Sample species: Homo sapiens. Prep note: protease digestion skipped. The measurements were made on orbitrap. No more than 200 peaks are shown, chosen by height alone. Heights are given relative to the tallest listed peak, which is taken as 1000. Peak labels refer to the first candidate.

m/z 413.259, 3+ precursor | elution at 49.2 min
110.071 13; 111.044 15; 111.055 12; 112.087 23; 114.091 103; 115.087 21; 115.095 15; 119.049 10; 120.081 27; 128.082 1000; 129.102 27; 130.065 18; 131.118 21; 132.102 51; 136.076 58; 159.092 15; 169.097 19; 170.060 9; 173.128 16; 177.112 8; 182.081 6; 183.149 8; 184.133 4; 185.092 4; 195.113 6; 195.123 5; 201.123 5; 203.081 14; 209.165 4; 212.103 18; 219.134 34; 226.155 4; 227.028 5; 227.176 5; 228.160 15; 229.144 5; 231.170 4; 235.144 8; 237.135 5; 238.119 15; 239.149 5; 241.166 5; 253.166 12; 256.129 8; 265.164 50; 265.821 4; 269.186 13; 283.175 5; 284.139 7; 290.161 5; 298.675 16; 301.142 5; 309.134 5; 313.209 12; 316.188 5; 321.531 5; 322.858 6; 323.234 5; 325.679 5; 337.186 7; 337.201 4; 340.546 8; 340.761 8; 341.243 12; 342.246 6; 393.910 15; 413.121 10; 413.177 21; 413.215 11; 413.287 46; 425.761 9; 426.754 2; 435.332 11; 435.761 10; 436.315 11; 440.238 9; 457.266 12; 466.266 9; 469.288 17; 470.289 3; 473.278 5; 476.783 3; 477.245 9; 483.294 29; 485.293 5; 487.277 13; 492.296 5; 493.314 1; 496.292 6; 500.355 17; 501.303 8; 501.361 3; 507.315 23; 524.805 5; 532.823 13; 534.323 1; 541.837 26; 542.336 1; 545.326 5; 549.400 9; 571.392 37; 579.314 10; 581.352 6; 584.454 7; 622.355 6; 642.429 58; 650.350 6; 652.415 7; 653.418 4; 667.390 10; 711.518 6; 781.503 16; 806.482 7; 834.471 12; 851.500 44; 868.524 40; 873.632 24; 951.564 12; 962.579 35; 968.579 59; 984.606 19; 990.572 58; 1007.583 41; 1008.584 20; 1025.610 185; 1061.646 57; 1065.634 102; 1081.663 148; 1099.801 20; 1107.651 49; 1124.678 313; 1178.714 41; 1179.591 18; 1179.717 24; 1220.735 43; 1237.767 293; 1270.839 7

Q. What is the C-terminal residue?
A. The residue is leucine or isoleucine (L/I).

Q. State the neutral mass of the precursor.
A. 1236.755 Da, the result of (m/z minus 1.00728) times 3.

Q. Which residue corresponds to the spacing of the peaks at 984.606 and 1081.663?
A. Gap of 97.057 observed, consistent with residue mass 97.053 for proline (P).

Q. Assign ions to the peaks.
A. 112.087 = immonium R-17 | 114.091 = y1-18 | 115.095 = y1-18 isotope | 132.102 = y1 | 159.092 = immonium W | 231.170 = y2 | 237.135 = b2-17 | 290.161 = b4-17^2+ | 298.675 = b4^2+ | 313.209 = y6-17^2+ | 325.679 = b5-17^2+ | 440.238 = b3 | 500.355 = y4 | 501.361 = y4 isotope | 532.823 = y9-17^2+ | 545.326 = b9-17^2+ | 571.392 = y5 | 579.314 = b4-17 | 642.429 = y6 | 650.350 = b5-17 | 781.503 = y7-17 | 834.471 = b7-17 | 851.500 = b7 | 984.606 = y8 | 990.572 = b8-17 | 1081.663 = y9 | 1237.767 = p

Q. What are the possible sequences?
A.
1) RPWRAALRVL 0.99

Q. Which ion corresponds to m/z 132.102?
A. The identity of the m/z 132.102 peak is y1: the last residue (L), charge 1+.